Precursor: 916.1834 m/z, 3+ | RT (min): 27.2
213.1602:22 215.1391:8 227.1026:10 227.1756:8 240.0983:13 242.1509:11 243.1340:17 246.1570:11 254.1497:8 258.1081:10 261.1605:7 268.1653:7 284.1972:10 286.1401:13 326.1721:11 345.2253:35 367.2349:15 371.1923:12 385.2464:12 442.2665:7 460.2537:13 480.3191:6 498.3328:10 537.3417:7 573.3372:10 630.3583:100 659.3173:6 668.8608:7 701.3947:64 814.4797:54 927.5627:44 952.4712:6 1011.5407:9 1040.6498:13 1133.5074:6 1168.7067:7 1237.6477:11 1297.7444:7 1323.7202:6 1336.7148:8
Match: IVATLGPASNSPEVLEQLILAGLDVAR (high, 99%)
Calculated mass: 2745.5276 Da; Bond coverage: 18 of 26; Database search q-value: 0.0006; Residues whose order the peaks leave open: I1-V2, G6-S11, P12-E13, A26-R27
Assigned peaks:
213.1602	b2
215.1391	int. TL
227.1026	int. PE
227.1756	int. LI
240.0983	int. EQ-H2O
242.1509	int. QL
243.1340	int. LE
246.1570	y2
258.1081	int. EQ
268.1653	int. LGP
284.1972	b3
286.1401	int. GLD
326.1721	int. PEV
345.2253	y3
367.2349	b4-H2O
371.1923	int. LEQ
385.2464	b4
460.2537	y4
480.3191	b5-H2O
498.3328	b5
537.3417	b6-H2O
573.3372	y5
630.3583	y6
701.3947	y7
814.4797	y8
927.5627	y9
1011.5407	b11
1040.6498	y10
1168.7067	y11
1237.6477	b13
1297.7444	y12
1336.7148	b14

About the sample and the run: Protease for the digest: trypsin. Acquisition details: instrument Q Exactive, fragmentation HCD.